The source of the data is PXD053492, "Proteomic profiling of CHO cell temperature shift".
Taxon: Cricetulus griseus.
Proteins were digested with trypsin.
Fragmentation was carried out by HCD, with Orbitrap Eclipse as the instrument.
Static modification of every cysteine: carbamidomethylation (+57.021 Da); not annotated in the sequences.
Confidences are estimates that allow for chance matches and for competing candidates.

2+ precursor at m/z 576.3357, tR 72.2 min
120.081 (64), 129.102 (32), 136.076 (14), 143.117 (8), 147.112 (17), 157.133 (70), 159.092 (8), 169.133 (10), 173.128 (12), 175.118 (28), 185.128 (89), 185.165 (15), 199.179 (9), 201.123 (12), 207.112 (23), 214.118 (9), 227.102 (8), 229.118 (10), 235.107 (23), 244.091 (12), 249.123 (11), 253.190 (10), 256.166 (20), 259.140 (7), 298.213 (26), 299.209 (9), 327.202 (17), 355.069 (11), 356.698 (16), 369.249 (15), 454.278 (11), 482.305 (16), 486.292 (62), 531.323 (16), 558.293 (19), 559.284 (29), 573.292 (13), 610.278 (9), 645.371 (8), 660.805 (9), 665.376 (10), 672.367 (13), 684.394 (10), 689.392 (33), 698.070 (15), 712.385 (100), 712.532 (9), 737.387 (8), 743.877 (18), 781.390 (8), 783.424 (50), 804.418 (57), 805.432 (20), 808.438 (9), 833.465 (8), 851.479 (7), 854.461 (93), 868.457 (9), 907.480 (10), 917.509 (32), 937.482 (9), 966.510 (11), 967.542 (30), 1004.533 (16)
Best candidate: ALIAAPEPELK - 99%
Molecular formula: C53H90N12O16; Calculated monoisotopic mass: 1150.6598 Da; Explained intensity: 45%; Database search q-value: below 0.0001; Precursor neutral mass: 1150.657 Da
Ion assignments: {"129.102": "y1-18", "147.112": "y1", "157.133": "a2", "185.128": "b2", "227.102": "int PE", "256.166": "int IAA", "298.213": "b3", "356.698": "y6^2", "369.249": "b4", "486.292": "y4", "712.385": "y6", "783.424": "y7", "854.461": "y8", "967.542": "y9"}
Probable co-eluting peptide: FSIDSATGVVR (2+), giving y1 175.118, b2 235.107, y5 531.323, y7 689.392, y8 804.418, y9 917.509, y10 1004.533